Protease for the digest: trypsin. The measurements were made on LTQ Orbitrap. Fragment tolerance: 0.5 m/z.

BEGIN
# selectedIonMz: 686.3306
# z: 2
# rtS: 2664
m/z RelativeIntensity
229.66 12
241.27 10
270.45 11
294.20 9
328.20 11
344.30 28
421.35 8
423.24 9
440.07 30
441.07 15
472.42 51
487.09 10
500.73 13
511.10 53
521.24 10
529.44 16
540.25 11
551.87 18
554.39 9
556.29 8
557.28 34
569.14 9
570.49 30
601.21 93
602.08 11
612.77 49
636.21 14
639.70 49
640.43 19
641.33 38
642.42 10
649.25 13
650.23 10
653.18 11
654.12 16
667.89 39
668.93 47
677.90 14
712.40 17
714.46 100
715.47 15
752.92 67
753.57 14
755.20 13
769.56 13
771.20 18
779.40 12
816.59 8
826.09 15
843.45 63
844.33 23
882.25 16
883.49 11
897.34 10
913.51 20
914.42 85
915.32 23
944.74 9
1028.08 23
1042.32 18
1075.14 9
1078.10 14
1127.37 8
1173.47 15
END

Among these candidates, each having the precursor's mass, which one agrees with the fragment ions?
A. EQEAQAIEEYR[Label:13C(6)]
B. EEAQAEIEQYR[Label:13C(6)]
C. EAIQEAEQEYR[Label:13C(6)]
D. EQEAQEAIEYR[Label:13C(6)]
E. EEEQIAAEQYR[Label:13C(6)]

(B)
For the b and y ions, the match counts are 6 for A, 11 for B, 6 for C, 5 for D and 6 for E.

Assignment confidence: 99%
Labelled peaks:
714.46	y5
601.21	y4
914.42	y7
843.45	y6
511.10	b5-H2O
472.42	y3
557.28	y9++
440.07	b4-H2O
344.30	y2
915.32	y7 isotope
844.33	y6 isotope
1042.32	y8
771.20	b7
882.25	b8-H2O
715.47	y5 isotope
1173.47	b10-H2O
602.08	y4 isotope